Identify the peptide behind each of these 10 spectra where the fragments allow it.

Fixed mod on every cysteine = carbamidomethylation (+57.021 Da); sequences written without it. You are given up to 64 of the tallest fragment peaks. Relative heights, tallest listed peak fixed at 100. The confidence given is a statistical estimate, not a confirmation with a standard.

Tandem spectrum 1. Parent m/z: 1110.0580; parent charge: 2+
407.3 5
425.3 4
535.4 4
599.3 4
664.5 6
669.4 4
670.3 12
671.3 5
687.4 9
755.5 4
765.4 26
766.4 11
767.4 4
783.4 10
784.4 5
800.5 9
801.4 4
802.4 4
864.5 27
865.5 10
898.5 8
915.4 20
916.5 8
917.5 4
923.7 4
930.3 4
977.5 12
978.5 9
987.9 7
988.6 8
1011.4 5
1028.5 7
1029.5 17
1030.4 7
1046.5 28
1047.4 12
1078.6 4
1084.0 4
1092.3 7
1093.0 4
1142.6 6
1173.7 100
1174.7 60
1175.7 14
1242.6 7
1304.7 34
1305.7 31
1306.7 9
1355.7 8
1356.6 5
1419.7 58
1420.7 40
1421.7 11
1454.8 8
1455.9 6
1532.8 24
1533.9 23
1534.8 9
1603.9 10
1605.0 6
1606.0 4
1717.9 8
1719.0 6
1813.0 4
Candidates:
* MLEGANALDMPVIVTEQYPK (prob. 0.99)
Assignments: y3 at 407.3 | y4 at 535.4 | b6-NH3 at 599.3 | y5 at 664.5 | b7-H2O at 669.4 | b7-NH3 at 670.3 | b7-NH3 M+1 at 671.3 | b7 at 687.4 | y6 at 765.4 | y6 M+1 at 766.4 | b8-NH3 at 783.4 | b8-NH3 M+1 at 784.4 | b8 at 800.5 | b8 M+1 at 801.4 | y7 at 864.5 | y7 M+1 at 865.5 | b9-NH3 at 898.5 | b9 at 915.4 | b9 M+1 at 916.5 | y17++ at 923.7 | y8 at 977.5 | y8 M+1 at 978.5 | y18++ at 987.9 | b10-H2O at 1028.5 | b10-NH3 at 1029.5 | b10-NH3 M+1 at 1030.4 | b10 at 1046.5 | b10 M+1 at 1047.4 | y10 at 1173.7 | y10 M+1 at 1174.7 | b12 at 1242.6 | y11 at 1304.7 | y11 M+1 at 1305.7 | b13 at 1355.7 | b13 M+1 at 1356.6 | y12 at 1419.7 | y12 M+1 at 1420.7 | b14 at 1454.8 | b14 M+1 at 1455.9 | y13 at 1532.8 | y13 M+1 at 1533.9 | y14 at 1603.9 | y14 M+1 at 1605.0 | y15 at 1717.9 | y15 M+1 at 1719.0 | b17 at 1813.0

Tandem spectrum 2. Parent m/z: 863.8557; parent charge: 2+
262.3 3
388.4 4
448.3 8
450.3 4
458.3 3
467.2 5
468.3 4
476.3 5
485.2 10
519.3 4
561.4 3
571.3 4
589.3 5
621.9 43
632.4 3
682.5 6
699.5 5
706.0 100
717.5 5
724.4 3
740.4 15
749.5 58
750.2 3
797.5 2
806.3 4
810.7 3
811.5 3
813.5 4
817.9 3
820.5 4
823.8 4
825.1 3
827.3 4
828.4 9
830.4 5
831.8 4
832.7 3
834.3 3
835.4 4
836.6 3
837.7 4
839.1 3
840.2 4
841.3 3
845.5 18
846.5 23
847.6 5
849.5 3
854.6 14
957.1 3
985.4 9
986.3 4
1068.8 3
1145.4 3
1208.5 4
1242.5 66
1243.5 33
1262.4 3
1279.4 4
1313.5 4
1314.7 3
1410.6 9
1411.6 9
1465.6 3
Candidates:
* DNSPAPCGDMYASVDK (prob. 0.99)
Assignments: y2 at 262.3 | y4 at 448.3 | b5-H2O at 467.2 | b5 at 485.2 | y5 at 519.3 | y11++ at 621.9 | y6 at 682.5 | y13++ at 706.0 | b7-H2O at 724.4 | y14-H2O++ at 740.4 | y14++ at 749.5 | y15++ at 806.3 | y7 at 813.5 | precursor-H2O++ at 854.6 | y9 at 985.4 | y9 M+1 at 986.3 | y10 at 1145.4 | b11 at 1208.5 | y11 at 1242.5 | y11 M+1 at 1243.5 | b12-NH3 at 1262.4 | b12 at 1279.4 | y12 at 1313.5 | y12 M+1 at 1314.7 | y13 at 1410.6 | y13 M+1 at 1411.6 | b14 at 1465.6

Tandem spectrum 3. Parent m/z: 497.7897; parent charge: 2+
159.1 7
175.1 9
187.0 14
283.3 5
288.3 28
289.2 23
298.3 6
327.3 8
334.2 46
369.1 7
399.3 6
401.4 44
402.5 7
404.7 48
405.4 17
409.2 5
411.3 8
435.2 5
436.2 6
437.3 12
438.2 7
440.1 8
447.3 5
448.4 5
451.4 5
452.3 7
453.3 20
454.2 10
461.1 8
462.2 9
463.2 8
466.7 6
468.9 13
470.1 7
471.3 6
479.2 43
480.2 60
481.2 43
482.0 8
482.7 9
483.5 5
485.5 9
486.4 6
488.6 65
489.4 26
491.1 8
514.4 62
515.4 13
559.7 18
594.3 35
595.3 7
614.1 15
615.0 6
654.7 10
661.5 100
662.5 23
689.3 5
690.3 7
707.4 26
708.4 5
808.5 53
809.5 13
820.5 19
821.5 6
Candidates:
* DAFFLILR (prob. 0.99)
Assignments: a2 at 159.1 | y1 at 175.1 | b2 at 187.0 | y2 at 288.3 | b3 at 334.2 | y3 at 401.4 | y3 M+1 at 402.5 | y6++ at 404.7 | a4 at 453.3 | precursor-H2O++ at 488.6 | y4 at 514.4 | y4 M+1 at 515.4 | b5 at 594.3 | b5 M+1 at 595.3 | y5 at 661.5 | y5 M+1 at 662.5 | b6-H2O at 689.3 | b6 at 707.4 | b6 M+1 at 708.4 | y6 at 808.5 | y6 M+1 at 809.5 | b7 at 820.5 | b7 M+1 at 821.5

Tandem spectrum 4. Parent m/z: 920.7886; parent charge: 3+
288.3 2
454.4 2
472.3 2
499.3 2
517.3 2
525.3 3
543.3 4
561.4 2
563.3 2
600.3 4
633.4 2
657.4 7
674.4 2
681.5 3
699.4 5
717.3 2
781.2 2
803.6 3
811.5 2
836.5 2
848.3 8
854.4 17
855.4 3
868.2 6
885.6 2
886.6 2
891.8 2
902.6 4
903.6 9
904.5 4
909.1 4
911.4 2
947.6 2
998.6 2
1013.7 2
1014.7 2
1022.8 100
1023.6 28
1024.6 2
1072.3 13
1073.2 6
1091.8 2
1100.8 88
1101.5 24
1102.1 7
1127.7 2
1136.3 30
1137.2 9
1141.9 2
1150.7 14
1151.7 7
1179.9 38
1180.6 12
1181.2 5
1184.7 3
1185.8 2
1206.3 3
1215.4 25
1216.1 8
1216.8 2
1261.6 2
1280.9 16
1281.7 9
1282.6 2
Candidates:
* SIMASAGVPVIEGYHGEDQSNETLKK (prob. 0.90)
Assignments: b6-H2O at 543.3 | b8-H2O at 699.4 | b8 at 717.3 | y14++ at 803.6 | y24-H2O+++ at 848.3 | y24+++ at 854.4 | y15++ at 868.2 | y18++ at 1022.8 | y19++ or b21++ at 1072.3 | y20++ at 1100.8 | y21++ or b22++ at 1136.3 | y22++ at 1179.9 | y23++ at 1215.4 | y24++ at 1280.9

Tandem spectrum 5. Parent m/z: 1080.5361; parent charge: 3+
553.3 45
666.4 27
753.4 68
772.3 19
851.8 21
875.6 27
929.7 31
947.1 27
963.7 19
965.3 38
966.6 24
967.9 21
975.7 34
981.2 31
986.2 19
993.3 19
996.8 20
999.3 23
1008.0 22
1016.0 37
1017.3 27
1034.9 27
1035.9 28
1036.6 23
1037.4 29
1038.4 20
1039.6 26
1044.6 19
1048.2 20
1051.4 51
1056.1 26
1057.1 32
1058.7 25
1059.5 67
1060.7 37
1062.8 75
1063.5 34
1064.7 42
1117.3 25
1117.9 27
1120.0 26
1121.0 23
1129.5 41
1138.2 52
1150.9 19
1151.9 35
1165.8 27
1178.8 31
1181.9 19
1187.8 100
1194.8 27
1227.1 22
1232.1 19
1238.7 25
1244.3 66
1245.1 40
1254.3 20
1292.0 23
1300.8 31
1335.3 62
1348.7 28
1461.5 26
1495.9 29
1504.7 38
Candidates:
* MTQIMFETFNAPAM(ox)YVAIQAVLSLYASGR (prob. 0.40)
* MTQIMFETFNSPAMYVAIQAVLSLYASGR (prob. 0.30)
* M(ox)TQIMFETFNAPAMYVAIQAVLSLYASGR (prob. 0.15)
Assignments under the best match: y5 at 553.3 | y6 at 666.4 | y7 at 753.4 | y18++ at 963.7 | y9 or b8-NH3 at 965.3 | y19++ at 999.3 | y10 at 1036.6 | y20++ at 1056.1 | b9 or y21++ at 1129.5 | b20++ at 1138.2 | b21-H2O++ at 1178.8 | b21++ at 1187.8 | b22++ at 1244.3 | b24-H2O++ at 1335.3 | y13 at 1348.7 | b26++ at 1461.5 | b27++ or y27++ at 1504.7

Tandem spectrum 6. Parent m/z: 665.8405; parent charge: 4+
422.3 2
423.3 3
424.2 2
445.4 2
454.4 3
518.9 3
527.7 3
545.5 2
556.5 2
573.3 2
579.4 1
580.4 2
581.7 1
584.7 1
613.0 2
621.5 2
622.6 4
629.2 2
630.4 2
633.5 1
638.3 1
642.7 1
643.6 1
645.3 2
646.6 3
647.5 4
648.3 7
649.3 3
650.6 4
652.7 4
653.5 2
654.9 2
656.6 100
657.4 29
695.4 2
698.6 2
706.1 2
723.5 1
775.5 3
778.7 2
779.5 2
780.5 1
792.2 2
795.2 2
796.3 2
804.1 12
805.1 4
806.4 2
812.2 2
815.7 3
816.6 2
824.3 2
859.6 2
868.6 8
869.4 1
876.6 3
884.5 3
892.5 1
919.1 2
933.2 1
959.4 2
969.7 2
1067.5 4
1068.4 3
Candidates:
* RPDILQTTEGQRPMQLTDEYLR (prob. 0.99)
Assignments: y12++ at 775.5 | y13++ at 804.1 | y14++ at 868.6 | b15++ at 876.6 | y15++ at 919.1 | y16++ at 969.7

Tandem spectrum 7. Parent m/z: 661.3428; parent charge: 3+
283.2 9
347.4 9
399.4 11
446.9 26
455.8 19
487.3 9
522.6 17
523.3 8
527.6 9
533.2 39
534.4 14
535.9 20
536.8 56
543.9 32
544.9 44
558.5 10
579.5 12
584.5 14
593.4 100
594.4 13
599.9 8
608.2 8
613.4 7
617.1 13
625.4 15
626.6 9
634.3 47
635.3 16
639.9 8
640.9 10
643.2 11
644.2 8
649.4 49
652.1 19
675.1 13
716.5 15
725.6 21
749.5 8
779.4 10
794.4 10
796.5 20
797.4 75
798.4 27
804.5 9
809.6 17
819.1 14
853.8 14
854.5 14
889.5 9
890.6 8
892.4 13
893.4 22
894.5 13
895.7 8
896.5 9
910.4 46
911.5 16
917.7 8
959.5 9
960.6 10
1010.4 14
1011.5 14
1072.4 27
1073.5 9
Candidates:
* VPLHGPEGDGILYTWATR (prob. 0.99)
Assignments: y7++ at 455.8 | y4 at 533.2 | y4 M+1 at 534.4 | b11++ at 536.8 | b12-H2O++ at 584.5 | b12++ at 593.4 | y5 at 634.3 | y5 M+1 at 635.3 | b13++ at 675.1 | b14-H2O++ at 716.5 | b14++ at 725.6 | y6-H2O at 779.4 | y6 at 797.4 | y6 M+1 at 798.4 | y16++ or y7-NH3 at 893.4 | y7 at 910.4 | y7 M+1 at 911.5 | b10 at 959.5

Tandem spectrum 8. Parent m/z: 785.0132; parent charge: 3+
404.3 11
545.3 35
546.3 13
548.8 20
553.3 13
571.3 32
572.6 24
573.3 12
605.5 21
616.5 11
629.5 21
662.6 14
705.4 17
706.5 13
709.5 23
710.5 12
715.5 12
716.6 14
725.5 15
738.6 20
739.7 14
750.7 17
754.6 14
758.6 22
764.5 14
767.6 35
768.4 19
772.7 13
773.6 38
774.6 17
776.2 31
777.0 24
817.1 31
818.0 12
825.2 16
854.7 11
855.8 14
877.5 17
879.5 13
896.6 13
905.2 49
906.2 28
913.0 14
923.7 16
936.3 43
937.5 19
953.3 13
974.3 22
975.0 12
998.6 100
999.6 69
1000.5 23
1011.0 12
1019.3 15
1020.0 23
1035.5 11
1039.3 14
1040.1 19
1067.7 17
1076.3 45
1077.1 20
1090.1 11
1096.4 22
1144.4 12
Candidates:
* DCMTNVRPAVICGSSCPSWR (prob. 0.99)
Assignments: y4 at 545.3 | y4 M+1 at 546.3 | y10++ at 605.5 | b11++ at 629.5 | y5 at 705.4 | b12++ at 709.5 | y14++ at 817.1 | b7 at 877.5 | y7 at 879.5 | b16++ at 905.2 | y16++ at 923.7 | y8 at 936.3 | y8 M+1 at 937.5 | b17++ at 953.3 | b8 or y17++ at 974.3 | b19++ at 1090.1 | y9 at 1096.4 | b10 at 1144.4

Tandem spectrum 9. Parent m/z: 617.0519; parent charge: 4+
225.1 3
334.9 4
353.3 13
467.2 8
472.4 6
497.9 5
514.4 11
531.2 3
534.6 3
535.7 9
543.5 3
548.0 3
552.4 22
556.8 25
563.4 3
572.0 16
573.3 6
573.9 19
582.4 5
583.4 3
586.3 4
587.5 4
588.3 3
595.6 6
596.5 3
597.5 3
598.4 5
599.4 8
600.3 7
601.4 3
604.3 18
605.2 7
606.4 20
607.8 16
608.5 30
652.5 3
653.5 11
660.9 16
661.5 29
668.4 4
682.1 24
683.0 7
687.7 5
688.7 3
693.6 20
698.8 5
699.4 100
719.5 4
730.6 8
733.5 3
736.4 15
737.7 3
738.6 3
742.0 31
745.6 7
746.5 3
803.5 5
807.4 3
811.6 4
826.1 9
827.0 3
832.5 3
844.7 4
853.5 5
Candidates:
* ELQNFDNNKGYDFLVHAIGDR (prob. 0.99)
Assignments: b2-H2O at 225.1 | b3-H2O at 353.3 | b4-H2O at 467.2 | y9++ or y5-NH3 at 514.4 | y5 at 531.2 | y14+++ at 535.7 | b9++ at 552.4 | y10++ or b10-H2O++ at 572.0 | y15+++ at 573.9 | a5 at 604.3 | y11++ or b11-H2O++ at 653.5 | y6 at 668.4 | y12++ at 682.1 | y18+++ at 699.4 | y19+++ at 742.0

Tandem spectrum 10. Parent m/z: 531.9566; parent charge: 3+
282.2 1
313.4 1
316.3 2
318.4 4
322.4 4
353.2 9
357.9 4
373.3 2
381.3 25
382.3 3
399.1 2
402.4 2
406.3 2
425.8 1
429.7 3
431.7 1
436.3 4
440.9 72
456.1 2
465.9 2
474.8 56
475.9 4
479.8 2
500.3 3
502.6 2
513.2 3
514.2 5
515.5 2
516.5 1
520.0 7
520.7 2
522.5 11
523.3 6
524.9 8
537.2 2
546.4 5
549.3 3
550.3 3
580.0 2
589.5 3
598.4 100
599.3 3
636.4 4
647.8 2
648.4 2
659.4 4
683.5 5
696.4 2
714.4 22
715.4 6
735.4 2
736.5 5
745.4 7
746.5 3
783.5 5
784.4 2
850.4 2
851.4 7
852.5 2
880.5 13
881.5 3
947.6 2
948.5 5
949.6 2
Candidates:
* EVAVFPAPFVTSTTK (prob. 0.99)
Assignments: b4-H2O at 381.3 | b4-H2O M+1 at 382.3 | b8++ at 406.3 | y4 at 436.3 | y8++ at 440.9 | b9++ at 479.8 | y10++ at 524.9 | y5 at 537.2 | b5 at 546.4 | y11++ at 598.4 | y6 at 636.4 | y13++ at 683.5 | b7-H2O at 696.4 | b7 at 714.4 | y7 at 783.5 | y7 M+1 at 784.4 | y8 at 880.5 | y8 M+1 at 881.5

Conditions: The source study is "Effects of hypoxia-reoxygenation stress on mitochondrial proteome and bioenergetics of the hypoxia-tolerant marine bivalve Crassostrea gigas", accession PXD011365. Sampled organism(s): Magallana gigas. The study asks how hypoxia-reoxygenation stress changes mitochondrial function and the mitochondrial proteome and phosphoproteome of the hypoxia-tolerant Pacific oyster. Gill mitochondria from oysters exposed to normoxia (control), 24 h hypoxia, or hypoxia followed by 1 h reoxygenation were analysed. Total mitochondrial proteome (n=3 per condition) and phosphoprotein-enriched fractions (n=5 per condition) were measured. The proteins underwent trypsin digestion. Expect fragment mass errors of up to 0.5 m/z.